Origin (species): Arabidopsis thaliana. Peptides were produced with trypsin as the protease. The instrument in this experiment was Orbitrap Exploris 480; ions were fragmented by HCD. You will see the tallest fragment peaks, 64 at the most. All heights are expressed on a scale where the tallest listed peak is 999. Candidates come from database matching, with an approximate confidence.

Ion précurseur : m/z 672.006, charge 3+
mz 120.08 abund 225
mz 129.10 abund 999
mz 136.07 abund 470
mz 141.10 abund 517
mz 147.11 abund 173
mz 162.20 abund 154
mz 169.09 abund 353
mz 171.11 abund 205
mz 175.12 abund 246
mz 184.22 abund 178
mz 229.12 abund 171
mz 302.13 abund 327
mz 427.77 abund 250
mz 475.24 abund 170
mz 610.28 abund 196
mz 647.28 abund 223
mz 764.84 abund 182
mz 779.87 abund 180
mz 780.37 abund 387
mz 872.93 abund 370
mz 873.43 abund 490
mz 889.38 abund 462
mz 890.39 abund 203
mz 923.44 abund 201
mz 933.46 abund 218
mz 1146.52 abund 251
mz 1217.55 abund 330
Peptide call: APTSVDLLAEKNQGDNWR
Assignment confidence: 99%
Mods: none
Intensity explained: 51%
Bond coverage: 9 of 17
Observed mass: 2012.996 Da
Interpreted peaks: a2 141.10 | b2 169.09 | y1 175.12 | int(SVD) 302.13 | y3 475.24 | y5 647.28 | y13^2 779.87 | y15^2 872.93 | y15^2 isotope 873.43 | y7 889.38 | y16^2 923.44 | y9 1146.52 | y10 1217.55